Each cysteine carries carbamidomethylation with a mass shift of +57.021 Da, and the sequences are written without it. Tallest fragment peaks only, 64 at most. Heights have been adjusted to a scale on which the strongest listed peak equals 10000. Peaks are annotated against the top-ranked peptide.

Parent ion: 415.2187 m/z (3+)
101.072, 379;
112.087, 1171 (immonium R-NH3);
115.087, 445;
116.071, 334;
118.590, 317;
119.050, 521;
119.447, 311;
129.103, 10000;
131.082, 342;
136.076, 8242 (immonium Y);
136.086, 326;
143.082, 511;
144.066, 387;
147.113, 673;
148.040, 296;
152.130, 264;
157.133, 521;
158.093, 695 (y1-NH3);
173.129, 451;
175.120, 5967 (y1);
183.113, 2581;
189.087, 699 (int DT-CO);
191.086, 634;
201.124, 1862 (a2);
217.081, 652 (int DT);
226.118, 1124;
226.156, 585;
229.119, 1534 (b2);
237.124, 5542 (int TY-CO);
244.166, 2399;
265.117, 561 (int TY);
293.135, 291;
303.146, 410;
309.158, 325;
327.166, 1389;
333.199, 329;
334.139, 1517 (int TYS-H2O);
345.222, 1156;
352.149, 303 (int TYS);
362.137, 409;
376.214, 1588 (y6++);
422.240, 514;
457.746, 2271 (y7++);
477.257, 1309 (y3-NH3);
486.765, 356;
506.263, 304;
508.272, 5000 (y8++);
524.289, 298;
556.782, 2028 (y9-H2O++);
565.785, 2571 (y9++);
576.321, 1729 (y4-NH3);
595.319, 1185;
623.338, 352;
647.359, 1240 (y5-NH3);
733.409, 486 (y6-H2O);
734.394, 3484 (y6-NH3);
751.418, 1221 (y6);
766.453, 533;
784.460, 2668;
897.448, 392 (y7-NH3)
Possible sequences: {"LDTYSAVYRR": 0.99}
Modified residues: none
Precursor error: -1.1 ppm
Matched intensity: 61%
Backbone bonds with an ion: 5 of 9
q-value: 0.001
Protein match: Small ribosomal subunit protein eS7 (crp-15, O43105)
Precursor neutral mass: 1242.634 Da
Order taken from the database: S5-R9

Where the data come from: Organism(s): Neurospora crassa. Experimental condition: strain: FGSC 2489; genotype: wild type; medium: Vogel's salts, pre-grown on 2% sucrose; treatment: D-xylose; dose: 2 mM; time: 2 minute. Enzymatic digestion was performed using trypsin. Run on Q Exactive.